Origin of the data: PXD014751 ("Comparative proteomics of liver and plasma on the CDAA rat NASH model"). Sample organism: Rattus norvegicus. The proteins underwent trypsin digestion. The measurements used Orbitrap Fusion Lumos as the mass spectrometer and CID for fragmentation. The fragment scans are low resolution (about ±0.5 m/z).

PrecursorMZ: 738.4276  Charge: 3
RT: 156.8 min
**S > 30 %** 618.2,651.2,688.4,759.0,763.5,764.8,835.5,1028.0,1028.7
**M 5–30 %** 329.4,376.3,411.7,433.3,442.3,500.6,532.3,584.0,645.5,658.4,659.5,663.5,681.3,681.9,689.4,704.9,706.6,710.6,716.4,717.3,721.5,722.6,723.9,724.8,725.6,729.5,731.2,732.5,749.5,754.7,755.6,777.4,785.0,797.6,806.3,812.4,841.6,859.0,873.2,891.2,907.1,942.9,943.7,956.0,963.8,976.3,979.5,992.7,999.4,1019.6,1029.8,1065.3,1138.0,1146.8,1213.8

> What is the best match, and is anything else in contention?
[+229.1629]-VLMDGVRPSSPEALVGK[+229.1629]
Estimated confidence: 0.99

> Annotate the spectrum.
* 376.3 = y1+
* 433.3 = y2+
* 532.3 = y3+
* 645.5 = y4+
* 716.4 = y5+
* 1213.8 = y10+
* 763.5 = y13++
* 329.4 = b1+
* 442.3 = b2+
* 688.4 = b4+
* 749.5 = b12++
* 785.0 = b13++
* 841.6 = b14++
* 891.2 = b15++
* 584.0 = b9-H2O++
* 732.5 = parent-H2O+++
* 689.4 = b4+ isotope

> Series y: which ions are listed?
y1, y2, y3, y4, y5, y10 and y13.